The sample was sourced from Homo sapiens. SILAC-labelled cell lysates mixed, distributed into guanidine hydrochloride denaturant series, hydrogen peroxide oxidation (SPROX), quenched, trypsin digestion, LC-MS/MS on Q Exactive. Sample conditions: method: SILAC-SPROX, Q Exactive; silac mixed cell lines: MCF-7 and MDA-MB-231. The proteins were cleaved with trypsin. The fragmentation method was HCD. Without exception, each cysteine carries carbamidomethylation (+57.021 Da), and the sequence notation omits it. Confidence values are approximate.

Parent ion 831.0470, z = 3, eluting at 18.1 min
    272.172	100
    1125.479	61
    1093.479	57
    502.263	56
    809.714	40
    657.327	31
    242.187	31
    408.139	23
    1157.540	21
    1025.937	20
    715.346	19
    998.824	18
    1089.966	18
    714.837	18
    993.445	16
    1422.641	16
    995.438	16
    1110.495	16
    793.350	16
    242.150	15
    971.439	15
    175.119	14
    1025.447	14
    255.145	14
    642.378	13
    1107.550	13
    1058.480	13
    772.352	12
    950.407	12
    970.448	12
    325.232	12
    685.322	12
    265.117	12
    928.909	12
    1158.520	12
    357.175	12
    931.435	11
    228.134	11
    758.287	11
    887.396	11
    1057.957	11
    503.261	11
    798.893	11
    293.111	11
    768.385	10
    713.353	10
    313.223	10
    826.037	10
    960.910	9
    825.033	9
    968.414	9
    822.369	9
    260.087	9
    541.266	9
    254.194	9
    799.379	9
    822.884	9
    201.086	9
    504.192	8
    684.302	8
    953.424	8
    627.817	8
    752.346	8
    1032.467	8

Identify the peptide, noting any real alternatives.
LKAEEM[+15.9949]DTEDRPEASGVDTEPR
Confidence: firm
Other possibilities: none in contention

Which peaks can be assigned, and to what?
175.119 -> y1+ | 201.086 -> int. AE | 242.187 -> b2+ | 255.145 -> y2-NH3+ | 272.172 -> y2+ | 313.223 -> b3+ | 502.263 -> y4+ | 657.327 -> y12++ | 714.837 -> y13++ | 793.350 -> y21+++ | 809.714 -> p-CH4SO+++ | 825.033 -> p-H2O+++ | 887.396 -> y16++ | 928.909 -> b17-H2O++ | 931.435 -> y9+ | 960.910 -> y17++ | 995.438 -> b18++ | 1025.447 -> y18++ | 1057.957 -> y19-CH4SO++ | 1089.966 -> y19++ | 1093.479 -> y20-CH4SO++ | 1110.495 -> b20++ | 1125.479 -> y20++ | 1157.540 -> y11+